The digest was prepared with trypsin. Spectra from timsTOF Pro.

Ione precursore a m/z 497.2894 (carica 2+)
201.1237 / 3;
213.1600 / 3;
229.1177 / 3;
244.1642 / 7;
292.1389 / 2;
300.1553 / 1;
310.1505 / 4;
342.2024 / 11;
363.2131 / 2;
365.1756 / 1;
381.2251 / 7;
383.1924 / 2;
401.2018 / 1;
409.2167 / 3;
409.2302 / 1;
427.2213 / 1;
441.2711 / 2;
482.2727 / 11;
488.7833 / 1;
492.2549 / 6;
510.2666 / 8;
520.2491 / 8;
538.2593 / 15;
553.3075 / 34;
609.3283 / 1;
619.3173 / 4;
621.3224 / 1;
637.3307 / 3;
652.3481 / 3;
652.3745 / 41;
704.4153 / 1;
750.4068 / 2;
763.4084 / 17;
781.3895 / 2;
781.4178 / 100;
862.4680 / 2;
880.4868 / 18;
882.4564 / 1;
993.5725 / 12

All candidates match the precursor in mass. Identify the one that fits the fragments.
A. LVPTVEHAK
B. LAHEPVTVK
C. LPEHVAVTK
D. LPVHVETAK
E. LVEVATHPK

Answer: E
Matches (b and y ions) = 3 for A, 1 for B, 1 for C, 1 for D and 11 for E.

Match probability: 99%
Assigned peaks:
244.16 y2
381.23 y3
482.27 y4
553.31 y5
652.37 y6
781.42 y7
880.49 y8
213.16 b2
342.20 b3
441.27 b4
750.41 b7
363.21 y3-H2O
763.41 y7-H2O
862.47 y8-H2O
488.78 precursor-NH3 2+
993.57 precursor
201.12 internal-VE-CO
229.12 internal-VE
292.14 internal-ATH-H2O
300.16 internal-EVA
310.15 internal-ATH
401.20 internal-EVAT
409.22 internal-VATH